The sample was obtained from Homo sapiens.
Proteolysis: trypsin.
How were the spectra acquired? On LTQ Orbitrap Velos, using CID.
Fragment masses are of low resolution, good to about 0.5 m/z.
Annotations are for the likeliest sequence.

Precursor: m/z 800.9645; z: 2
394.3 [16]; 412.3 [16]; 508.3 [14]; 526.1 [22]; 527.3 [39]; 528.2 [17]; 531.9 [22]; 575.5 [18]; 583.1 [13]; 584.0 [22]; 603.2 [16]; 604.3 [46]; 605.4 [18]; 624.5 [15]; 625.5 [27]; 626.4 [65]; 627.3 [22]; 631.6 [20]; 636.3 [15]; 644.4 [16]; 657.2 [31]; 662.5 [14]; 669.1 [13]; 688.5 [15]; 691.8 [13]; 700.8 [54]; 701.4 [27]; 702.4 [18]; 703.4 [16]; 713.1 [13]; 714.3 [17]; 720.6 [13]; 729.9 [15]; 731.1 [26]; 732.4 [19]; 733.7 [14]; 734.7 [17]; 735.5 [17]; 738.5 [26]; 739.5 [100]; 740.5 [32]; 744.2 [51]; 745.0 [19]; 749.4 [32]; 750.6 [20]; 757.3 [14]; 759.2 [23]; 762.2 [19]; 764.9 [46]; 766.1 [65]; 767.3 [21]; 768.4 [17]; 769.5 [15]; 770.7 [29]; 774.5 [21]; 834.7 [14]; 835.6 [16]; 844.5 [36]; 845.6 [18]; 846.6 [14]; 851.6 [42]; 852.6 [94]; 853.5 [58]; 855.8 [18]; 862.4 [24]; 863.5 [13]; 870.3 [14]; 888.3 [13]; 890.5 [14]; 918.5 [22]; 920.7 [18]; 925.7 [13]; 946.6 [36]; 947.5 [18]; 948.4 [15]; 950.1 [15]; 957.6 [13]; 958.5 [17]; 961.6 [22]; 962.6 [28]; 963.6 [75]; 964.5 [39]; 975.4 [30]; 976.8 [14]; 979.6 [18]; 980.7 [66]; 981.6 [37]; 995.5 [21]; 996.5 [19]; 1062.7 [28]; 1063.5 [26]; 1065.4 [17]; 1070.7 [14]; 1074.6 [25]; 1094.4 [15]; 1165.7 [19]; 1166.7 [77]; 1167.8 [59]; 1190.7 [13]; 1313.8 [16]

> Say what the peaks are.
y3 +EK[+4.0251]K[+4.0251] = 412.3; y4 +D = 527.3; y5 +V = 626.4; y6 +I = 739.5; y7 +L = 852.6; y8 +Q = 980.7; y9 +W = 1166.7; y9++ = 584.0; y10 +F = 1313.8; b6 = 749.4; b7 +L = 862.4; b8 +I = 975.4; b9 +V = 1074.6; y3-H2O = 394.3; y8-H2O = 962.6; b5-H2O = 603.2; b6-NH3 = 732.4; b8-NH3 = 958.5; y4 iso1 = 528.2; y5 iso1 = 627.3; y6 iso1 = 740.5; y7 iso1 = 853.5; b7 iso1 = 863.5; y8 iso1 = 981.6; y9 iso1 = 1167.8

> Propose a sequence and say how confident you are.
LSSFWQLIVDEK[+4.0251]K[+4.0251] - 99%

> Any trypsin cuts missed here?
Zero missed sites.

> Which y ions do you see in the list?
y3, y4, y5, y6, y7, y8, y9 and y10.

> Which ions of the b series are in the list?
b6, b7, b8 and b9.